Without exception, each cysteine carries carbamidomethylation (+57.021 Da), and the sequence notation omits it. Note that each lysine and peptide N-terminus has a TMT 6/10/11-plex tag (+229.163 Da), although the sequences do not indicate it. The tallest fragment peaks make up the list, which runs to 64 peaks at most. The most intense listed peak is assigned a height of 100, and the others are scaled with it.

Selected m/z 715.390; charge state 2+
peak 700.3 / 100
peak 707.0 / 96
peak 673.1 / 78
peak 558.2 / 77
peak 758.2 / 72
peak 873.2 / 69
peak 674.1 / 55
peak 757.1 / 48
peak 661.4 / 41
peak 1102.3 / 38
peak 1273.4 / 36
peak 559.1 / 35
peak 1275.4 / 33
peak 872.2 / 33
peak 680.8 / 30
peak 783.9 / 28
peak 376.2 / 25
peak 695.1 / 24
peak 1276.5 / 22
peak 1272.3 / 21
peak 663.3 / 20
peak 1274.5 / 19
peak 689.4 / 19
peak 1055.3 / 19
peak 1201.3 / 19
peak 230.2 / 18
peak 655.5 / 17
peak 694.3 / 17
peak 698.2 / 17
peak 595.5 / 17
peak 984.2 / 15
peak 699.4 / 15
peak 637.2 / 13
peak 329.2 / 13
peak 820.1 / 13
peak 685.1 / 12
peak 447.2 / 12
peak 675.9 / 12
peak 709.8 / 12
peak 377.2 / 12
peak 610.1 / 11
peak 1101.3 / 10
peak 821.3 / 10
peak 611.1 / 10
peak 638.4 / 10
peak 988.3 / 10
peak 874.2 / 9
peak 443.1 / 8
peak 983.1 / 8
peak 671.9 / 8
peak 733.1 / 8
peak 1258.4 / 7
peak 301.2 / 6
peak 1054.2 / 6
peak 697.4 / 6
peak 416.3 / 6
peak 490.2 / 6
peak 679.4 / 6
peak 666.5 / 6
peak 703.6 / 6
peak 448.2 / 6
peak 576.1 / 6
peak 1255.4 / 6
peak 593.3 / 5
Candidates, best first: {"VNDDFYAK": "firm"}
Chemical formula: C60[13C]8H102N12[15N]2O19 | Matched intensity: 33% | Cleavages seen: 7 of 7 | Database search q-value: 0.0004 | Source protein: Protein shisa-9 (Shisa9, Q9CZN4) | Position in protein: 302-309 | Protein's organism: Mus musculus | Order taken from the database: none
Assignments:
  376.2 y1
  447.2 y2
  610.1 y3
  757.1 y4
  872.2 y5
  1101.3 y7
  329.2 b1
  443.1 b2
  558.2 b3
  673.1 b4
  820.1 b5
  1054.2 b7
  593.3 y3-NH3
  301.2 a1
  707.0 p-NH3 2+
  559.1 b3 iso1

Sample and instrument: The origin of the sample is Mus musculus. The digesting enzyme was trypsin. Peptide fragmentation: CID. Fragment m/z values are accurate only to about 0.5.